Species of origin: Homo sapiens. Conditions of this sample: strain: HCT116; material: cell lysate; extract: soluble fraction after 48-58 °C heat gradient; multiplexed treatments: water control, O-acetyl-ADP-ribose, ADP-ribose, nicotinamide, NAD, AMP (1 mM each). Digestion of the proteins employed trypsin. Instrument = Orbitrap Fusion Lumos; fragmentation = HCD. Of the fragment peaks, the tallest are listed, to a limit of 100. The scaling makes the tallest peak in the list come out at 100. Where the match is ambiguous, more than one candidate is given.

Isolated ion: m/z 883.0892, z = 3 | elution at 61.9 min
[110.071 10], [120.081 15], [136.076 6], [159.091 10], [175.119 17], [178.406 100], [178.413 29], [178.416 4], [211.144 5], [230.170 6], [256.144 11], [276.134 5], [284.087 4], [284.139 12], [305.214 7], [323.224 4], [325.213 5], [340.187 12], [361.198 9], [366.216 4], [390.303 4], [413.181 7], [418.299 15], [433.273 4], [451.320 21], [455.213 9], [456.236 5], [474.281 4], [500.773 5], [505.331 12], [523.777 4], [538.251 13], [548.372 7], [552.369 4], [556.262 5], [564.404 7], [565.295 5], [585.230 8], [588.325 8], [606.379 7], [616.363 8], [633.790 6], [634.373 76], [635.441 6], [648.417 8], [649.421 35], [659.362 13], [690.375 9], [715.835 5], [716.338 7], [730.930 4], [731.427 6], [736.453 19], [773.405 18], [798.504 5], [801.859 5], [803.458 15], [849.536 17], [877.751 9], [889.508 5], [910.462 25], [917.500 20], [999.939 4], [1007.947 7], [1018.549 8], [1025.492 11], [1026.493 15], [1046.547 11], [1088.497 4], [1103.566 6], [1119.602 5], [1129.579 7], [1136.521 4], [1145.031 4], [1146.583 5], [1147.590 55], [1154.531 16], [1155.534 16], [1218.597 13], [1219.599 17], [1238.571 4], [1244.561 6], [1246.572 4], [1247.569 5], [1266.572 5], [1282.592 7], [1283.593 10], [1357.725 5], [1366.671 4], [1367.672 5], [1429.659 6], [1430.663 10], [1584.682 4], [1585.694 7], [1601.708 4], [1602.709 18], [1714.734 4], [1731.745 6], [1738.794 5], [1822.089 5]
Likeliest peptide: [+304.2071]-LSEPWEGDFQEDHNANLWR
Confidence: 99%
Could also be: -
Mass error: +1.3 ppm; Species: Homo sapiens; Stretches of unproven order: none
Ions assigned: y1 = 175.119, y2 = 361.198, y3 = 474.281, y4 = 588.325, y5 = 659.362, y6 = 773.405, y7 = 910.462, y8 = 1025.492, y9 = 1154.531, y10 = 1282.592, y11 = 1429.659, y13 = 1601.708, b1 = 418.299, b2 = 505.331, b3 = 634.373, b4 = 731.427, b5 = 917.500, b6 = 1046.547, b7 = 1103.566, b8 = 1218.597, y9-H2O = 1136.521, y13-NH3 = 1584.682, b3-H2O = 616.363, a1 = 390.303, a3 = 606.379, a5 = 889.508, a6 = 1018.549, EPW internal = 413.181, PWEGD internal = 585.230, H immonium = 110.071, F immonium = 120.081, W immonium = 159.091, intact tag = 305.214, y9 M+1 = 1155.534, b8 M+1 = 1219.599, y10 M+1 = 1283.593, y13-NH3 M+1 = 1585.694